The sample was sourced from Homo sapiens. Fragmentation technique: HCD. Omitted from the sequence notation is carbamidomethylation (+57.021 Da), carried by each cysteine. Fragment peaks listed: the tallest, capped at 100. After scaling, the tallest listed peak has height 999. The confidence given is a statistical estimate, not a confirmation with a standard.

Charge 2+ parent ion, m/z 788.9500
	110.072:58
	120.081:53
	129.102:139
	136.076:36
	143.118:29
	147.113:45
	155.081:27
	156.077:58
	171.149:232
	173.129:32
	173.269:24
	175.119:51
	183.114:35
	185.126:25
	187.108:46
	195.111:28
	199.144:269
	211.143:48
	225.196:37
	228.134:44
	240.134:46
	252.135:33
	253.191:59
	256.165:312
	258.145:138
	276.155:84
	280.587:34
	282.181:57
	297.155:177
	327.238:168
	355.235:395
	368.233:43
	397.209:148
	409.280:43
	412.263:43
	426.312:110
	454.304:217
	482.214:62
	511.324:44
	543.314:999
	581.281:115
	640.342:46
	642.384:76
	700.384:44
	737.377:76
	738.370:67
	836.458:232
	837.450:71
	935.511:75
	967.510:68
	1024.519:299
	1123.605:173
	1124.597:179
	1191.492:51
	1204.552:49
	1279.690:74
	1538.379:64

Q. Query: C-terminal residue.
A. Lysine, written K.

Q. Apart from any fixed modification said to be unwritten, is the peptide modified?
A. No, there is none to report.

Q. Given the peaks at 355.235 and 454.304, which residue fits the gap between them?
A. Observed difference: 99.069. Matching residue: valine (V). Residue mass: 99.068.

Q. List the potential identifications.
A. VVVGVVGMGHVPGIEK (0.99)

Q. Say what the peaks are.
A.
110.072	imm. H
129.102	y1-H2O
147.113	y1
155.081	int. PG
171.149	a2
199.144	b2
256.165	int. VVG
258.145	y2-H2O
276.155	y2
327.238	a4
355.235	b4
397.209	int. PGIE
454.304	b5
543.314	y5
640.342	y13²⁺
642.384	y6
836.458	y8
935.511	b10
967.510	y9
1024.519	y10
1123.605	y11
1279.690	y13

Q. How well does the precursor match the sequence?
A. Referenced to the computed m/z of 788.9476, the error is +3.0 ppm.